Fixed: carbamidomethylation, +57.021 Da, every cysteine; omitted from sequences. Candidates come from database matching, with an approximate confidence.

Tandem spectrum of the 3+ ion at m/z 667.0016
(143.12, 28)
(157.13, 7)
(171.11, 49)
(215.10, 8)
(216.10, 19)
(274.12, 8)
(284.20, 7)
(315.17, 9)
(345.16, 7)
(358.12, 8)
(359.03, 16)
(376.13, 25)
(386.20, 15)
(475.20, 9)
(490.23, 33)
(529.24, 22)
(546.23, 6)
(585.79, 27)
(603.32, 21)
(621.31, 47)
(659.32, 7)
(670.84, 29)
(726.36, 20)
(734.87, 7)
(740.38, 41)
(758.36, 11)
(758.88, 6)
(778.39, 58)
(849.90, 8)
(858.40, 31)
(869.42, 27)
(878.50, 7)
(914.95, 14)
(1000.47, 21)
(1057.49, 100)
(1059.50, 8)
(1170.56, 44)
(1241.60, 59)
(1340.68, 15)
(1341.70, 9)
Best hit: VALCSQVALGMEHLSNNR (near certain)
Modified residues: only the fixed ones | Intensity explained: 91% | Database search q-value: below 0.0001 | Taxon: Mus musculus | Neutral mass: 1997.983 Da | Residues the ladder does not order: V1-A2, S15-R18
What each peak is: a2 at 143.12 | b2 at 171.11 | SQ internal at 216.10 | LC internal at 274.12 | b3 at 284.20 | SQV internal at 315.17 | ALC internal at 345.16 | CSQ-H2O internal at 358.12 | CSQ internal at 376.13 | SQVA internal at 386.20 | CSQV internal at 475.20 | y4 at 490.23 | y9²⁺ at 529.24 | y10²⁺ at 585.79 | y5 at 603.32 | y11²⁺ at 621.31 | b6 at 659.32 | y12²⁺ at 670.84 | y13-NH3²⁺ at 726.36 | y13²⁺ at 734.87 | y6 at 740.38 | y14²⁺ at 778.39 | y15-NH3²⁺ at 849.90 | y15²⁺ at 858.40 | y7 at 869.42 | y16²⁺ at 914.95 | y8 at 1000.47 | y9 at 1057.49 | y10 at 1170.56 | y11 at 1241.60 | y12 at 1340.68

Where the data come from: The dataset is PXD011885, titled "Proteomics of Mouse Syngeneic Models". Sample: Mus musculus. Ten commonly used mouse syngeneic tumor models were characterised by proteomics, alongside genomics and transcriptomics, to compare them with human tumors for immuno-oncology model selection. Cells grown in vitro and tumors grown in immunocompetent strain-matched mice were split into membrane-enriched and soluble fractions. These runs are membrane fractions, one per model. The protease here was trypsin. Instrument = Q Exactive; fragmentation = HCD.